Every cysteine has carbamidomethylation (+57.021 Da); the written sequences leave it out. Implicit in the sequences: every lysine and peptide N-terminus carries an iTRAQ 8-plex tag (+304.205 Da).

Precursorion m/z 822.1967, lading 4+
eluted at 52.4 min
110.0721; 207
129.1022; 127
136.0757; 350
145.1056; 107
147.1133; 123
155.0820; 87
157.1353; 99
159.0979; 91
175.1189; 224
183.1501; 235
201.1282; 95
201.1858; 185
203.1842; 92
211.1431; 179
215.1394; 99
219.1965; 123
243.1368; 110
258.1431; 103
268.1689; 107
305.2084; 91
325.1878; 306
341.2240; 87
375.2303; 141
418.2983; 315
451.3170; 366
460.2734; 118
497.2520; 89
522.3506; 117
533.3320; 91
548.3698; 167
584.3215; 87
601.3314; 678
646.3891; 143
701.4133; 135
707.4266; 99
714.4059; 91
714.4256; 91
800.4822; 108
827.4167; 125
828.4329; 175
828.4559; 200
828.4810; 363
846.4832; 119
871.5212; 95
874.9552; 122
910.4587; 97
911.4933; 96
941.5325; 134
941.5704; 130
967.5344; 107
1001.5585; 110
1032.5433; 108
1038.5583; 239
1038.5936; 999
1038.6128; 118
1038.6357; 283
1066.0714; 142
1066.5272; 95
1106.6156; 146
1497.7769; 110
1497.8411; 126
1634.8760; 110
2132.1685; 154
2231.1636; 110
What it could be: {"LNNLSFLYLDHNALESVPLNLPESLR": 0.98}
Formula: C142[13C]7H237N38[15N]O44; Theoretical neutral mass: 3284.7712 Da; Matched intensity: 50%; Bonds covered: 13 of 25; Protein: Mimecan (OGN, A0ABI7X2D5); Protein positions: 212-237; Organism: Felis catus
Peaks accounted for: 110.0721 imm. H; 136.0757 imm. Y; 175.1189 y1; 183.1501 internal PL-CO; 211.1431 internal PL; 325.1878 internal PLN; 375.2303 y3; 418.2983 b1; 601.3314 y5; 646.3891 b3; 714.4059 y6; 828.4559 y7; 828.4810 b5-H2O; 846.4832 b5; 874.9552 b12²⁺; 941.5325 y8; 1038.5936 y9; 1066.0714 b16-H2O²⁺; 1497.8411 b10; 1634.8760 b11; 2231.1636 b17-NH3

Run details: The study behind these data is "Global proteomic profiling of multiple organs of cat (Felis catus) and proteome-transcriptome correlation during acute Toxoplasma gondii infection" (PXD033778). Sampled organism(s): Felis catus. Sample details: time: 7 days post-infection. The protease used was trypsin. For these measurements the instrument was TripleTOF 5600.